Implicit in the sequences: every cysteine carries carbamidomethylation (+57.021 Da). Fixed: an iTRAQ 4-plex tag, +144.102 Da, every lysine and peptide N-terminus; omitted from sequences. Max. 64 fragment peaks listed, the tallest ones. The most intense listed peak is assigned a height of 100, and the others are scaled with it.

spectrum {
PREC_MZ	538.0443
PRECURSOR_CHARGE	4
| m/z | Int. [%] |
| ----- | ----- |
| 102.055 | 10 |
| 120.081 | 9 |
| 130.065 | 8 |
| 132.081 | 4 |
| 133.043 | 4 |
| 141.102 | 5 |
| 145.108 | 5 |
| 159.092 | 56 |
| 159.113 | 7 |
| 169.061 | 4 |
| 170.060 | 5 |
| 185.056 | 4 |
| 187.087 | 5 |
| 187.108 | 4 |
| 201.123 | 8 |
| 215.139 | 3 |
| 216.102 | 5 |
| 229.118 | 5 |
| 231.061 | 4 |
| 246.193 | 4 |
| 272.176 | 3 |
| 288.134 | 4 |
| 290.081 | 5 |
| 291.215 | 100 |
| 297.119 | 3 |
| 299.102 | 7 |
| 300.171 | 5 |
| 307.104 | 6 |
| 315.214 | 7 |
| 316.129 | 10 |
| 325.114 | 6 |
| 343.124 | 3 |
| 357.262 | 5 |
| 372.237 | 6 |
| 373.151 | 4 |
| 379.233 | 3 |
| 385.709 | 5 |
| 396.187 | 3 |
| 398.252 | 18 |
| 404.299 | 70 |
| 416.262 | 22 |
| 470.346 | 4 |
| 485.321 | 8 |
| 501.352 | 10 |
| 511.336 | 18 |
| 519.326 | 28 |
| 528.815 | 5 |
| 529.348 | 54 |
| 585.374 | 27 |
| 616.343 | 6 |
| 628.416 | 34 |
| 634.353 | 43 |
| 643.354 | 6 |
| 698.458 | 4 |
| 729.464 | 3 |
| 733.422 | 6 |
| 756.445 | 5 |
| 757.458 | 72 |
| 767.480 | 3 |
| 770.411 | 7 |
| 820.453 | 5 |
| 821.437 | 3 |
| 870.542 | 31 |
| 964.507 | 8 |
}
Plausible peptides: {"GLTLVELWEGSSVDDIK": 0.99}
Theoretical neutral mass: 2148.1558 Da
Precursor error: -3.6 ppm
Intensity explained: 78%
Measured neutral mass: 2148.148 Da
Order taken from the database: G1-L2, W8-E9, G10-S11
Assignments: 291.22 [y1 +K]; 404.30 [y2 +I]; 519.33 [y3 +D]; 634.35 [y4 +D]; 733.42 [y5 +V]; 820.45 [y6 +S]; 964.51 [y8 +GS]; 315.21 [b2 +GL]; 416.26 [b3 +T]; 529.35 [b4 +L]; 628.42 [b5 +V]; 757.46 [b6 +E]; 870.54 [b7 +L]; 616.34 [y4-H2O]; 398.25 [b3-H2O]; 511.34 [b4-H2O]; 501.35 [a4]; 729.46 [a6]; 159.11 [int. SV-CO]; 187.11 [int. SV]; 201.12 [int. VE-CO]; 215.14 [int. LT]; 229.12 [int. VE]; 231.06 [int. DD]; 272.18 [int. LW-CO]; 288.13 [int. WE-CO]; 300.17 [int. LW]; 316.13 [int. WE]; 373.15 [int. WEG]; 102.06 [immonium E]; 159.09 [immonium W]; 145.11 [whole tag]

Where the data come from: The sample originates from Mus musculus. Sample conditions: material: sperm; itraq mix: Cmtm4 knockout and wild type. Protein digestion was performed with trypsin. Measurements were performed with Q Exactive as the instrument.